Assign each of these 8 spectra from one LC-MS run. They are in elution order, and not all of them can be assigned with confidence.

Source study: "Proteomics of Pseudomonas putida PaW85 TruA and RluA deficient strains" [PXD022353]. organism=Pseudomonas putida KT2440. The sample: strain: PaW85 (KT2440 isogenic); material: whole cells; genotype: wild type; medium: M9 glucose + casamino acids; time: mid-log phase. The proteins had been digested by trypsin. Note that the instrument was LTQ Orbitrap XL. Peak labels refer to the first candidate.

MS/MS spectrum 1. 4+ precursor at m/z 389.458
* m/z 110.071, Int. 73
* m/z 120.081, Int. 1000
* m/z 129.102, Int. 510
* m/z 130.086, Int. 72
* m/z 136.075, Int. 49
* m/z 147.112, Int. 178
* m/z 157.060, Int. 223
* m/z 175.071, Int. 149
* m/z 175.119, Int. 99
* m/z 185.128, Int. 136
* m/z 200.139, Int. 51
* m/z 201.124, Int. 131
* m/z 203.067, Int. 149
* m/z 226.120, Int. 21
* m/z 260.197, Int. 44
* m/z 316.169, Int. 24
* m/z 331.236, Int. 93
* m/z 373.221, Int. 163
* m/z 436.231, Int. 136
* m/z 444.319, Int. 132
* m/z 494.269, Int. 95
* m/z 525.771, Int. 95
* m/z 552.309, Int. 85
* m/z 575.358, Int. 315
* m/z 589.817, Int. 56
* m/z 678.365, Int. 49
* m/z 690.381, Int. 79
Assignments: y1+ = 175.119 | y3+ = 436.231 | y5+ = 678.365 | y9++ = 525.771 | y10++ = 589.817 | Imm-F = 120.081
Candidates, best first:
#1 FDLKGESVNKFNR as its M+1 isotope | 0.90
Calculated mass: 1552.7998 Da

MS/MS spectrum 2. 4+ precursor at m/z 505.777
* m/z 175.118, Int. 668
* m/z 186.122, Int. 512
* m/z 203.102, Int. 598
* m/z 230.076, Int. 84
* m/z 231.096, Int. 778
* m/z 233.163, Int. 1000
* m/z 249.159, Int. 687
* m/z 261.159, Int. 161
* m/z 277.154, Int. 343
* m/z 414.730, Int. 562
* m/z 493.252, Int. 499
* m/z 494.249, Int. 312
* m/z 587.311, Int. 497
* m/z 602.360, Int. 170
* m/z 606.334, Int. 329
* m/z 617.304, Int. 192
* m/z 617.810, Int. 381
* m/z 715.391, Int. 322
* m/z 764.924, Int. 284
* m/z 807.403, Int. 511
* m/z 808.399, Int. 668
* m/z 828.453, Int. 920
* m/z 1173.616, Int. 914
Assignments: y1+ = 175.118 | y5+ = 602.360 | y7+ = 828.453 | y7++ = 414.730 | y10+ = 1173.616 | y10++ = 587.311 | y13++ = 715.391 | y14++ = 764.924 | b2+ = 261.159 | a2+ = 233.163 | int. GK = 186.122 | int. TE-CO = 203.102 | int. TE = 231.096
Candidates, best first:
#1 LFTEVAGKPTFPEDALKR as its M+1 isotope | 0.90
Calculated mass: 2018.0837 Da

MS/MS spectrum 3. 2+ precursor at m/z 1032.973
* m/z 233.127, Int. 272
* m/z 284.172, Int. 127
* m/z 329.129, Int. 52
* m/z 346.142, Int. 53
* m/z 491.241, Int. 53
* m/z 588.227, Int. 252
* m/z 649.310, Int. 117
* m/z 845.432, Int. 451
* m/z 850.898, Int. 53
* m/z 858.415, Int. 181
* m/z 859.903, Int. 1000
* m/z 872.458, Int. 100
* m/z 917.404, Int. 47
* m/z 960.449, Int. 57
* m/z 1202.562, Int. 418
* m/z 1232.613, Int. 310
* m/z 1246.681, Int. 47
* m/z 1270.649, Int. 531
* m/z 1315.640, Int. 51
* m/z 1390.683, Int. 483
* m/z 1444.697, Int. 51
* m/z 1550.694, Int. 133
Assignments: y2+ = 284.172 | y7+ = 858.415 | y11+ = 1232.613 | y13+ = 1390.683 | y14+ = 1550.694 | y16++ = 859.903 | y17++ = 917.404 | b3+ = 346.142 | y12-H2O+ = 1315.640 | y16-H2O++ = 850.898 | int. PAC[Carbamidomethyl] = 329.129
Candidates, best first:
#1 VMDPAC[Carbamidomethyl]GTGGFLTC[Carbamidomethyl]AIEHK as its M+1 isotope | 0.90
Calculated mass: 2062.9275 Da

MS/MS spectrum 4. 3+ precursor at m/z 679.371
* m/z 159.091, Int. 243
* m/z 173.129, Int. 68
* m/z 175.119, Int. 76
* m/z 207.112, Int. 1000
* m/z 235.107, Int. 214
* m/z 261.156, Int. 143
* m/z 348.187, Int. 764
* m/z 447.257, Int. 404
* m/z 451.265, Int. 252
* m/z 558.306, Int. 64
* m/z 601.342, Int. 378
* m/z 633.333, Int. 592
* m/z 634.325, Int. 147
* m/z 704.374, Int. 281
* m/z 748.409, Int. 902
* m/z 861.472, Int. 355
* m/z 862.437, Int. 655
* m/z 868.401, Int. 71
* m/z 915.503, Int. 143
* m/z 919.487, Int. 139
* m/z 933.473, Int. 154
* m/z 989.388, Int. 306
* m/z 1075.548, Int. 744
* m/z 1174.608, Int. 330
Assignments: y1+ = 175.119 | y5+ = 601.342 | y6+ = 748.409 | b9+ = 1075.548 | b10+ = 1174.608 | a2+ = 173.129 | int. VIFS = 447.257
Candidates, best first:
#1 SIIRFEDVDVIFSNKPR as its M+1 isotope | 0.90
Calculated mass: 2034.0898 Da

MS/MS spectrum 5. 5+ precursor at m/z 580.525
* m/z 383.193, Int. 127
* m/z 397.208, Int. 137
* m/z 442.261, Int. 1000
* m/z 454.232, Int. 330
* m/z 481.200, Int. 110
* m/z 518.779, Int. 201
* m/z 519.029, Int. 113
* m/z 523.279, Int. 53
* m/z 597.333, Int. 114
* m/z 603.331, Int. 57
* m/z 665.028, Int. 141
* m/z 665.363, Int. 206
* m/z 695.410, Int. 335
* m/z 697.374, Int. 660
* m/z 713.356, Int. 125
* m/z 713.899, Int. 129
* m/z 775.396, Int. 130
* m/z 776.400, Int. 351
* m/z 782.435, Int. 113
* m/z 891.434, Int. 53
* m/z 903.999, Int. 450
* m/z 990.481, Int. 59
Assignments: y8++ = 442.261 | y13++ = 713.899 | y14++ = 782.435 | y17++ = 903.999 | y18+++ = 665.028 | y19+++ = 697.374 | b6+ = 695.410 | int. PNLE = 454.232 | y18+++ M+1 = 665.363
Candidates, best first:
#1 KIPNLELPWGSVHTLITDERLPAAAR as its M+1 isotope | 0.90
Calculated mass: 2896.5923 Da

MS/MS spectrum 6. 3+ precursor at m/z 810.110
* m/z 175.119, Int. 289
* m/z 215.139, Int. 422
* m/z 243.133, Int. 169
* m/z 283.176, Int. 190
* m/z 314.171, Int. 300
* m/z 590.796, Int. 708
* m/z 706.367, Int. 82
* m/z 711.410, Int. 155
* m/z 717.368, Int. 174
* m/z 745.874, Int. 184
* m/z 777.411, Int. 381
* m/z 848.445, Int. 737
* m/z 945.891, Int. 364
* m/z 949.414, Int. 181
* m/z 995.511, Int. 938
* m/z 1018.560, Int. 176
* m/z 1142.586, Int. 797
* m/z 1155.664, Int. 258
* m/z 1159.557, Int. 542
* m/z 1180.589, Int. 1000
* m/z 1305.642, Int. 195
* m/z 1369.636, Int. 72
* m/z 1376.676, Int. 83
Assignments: y1+ = 175.119 | y11+ = 1180.589 | y11++ = 590.796 | y14++ = 717.368 | y15++ = 745.874 | b8+ = 711.410
Candidates, best first:
#1 ADAVVLAALLGPGVPASVHLSGC[Carbamidomethyl]PR as its M+1 isotope | 0.60

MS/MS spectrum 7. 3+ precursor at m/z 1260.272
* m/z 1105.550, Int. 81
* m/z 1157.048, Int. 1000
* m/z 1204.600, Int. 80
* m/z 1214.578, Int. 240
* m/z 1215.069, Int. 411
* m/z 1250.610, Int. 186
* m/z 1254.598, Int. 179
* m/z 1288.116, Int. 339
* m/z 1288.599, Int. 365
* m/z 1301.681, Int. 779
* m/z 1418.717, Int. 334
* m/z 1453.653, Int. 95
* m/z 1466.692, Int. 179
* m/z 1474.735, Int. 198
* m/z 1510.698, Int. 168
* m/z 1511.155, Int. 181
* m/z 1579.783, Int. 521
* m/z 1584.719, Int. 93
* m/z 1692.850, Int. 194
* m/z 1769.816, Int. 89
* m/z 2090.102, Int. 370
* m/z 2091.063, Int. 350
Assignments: y20++ = 1157.048 | y21++ = 1214.578 | y22++ = 1288.116 | y26++ = 1510.698 | b9+ = 1105.550 | b10+ = 1204.600 | b12+ = 1466.692 | precursor-NH3+++ = 1254.598 | y21++ M+1 = 1215.069
Candidates, best first:
#1 IKIEQFDC[Carbamidomethyl]AVFN[Deamidated]GEYVTGDIDEAYLDRIEQAR | 0.55

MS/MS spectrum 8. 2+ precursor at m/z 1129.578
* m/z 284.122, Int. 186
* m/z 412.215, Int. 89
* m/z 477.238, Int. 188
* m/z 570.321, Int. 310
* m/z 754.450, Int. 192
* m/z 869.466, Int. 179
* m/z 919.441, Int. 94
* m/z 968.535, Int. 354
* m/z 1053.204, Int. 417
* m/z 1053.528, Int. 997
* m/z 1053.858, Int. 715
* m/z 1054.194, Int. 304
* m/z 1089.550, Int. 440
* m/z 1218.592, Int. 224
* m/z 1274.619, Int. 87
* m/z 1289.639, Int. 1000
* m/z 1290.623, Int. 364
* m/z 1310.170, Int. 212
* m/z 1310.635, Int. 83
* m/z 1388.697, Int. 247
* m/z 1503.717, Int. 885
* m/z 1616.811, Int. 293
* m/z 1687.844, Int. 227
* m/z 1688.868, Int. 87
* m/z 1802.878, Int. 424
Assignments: y5+ = 477.238 | y9+ = 919.441 | y11+ = 1089.550 | y12+ = 1218.592 | y13+ = 1289.639 | y14+ = 1388.697 | y15+ = 1503.717 | y16+ = 1616.811 | y17+ = 1687.844 | y18+ = 1802.878 | b6+ = 570.321 | b8+ = 754.450 | b9+ = 869.466 | b10+ = 968.535
Candidates, best first:
#1 AKAALDALDVAEGLAELEGSSAR as its M+1 isotope | 0.90
Calculated mass: 2256.1598 Da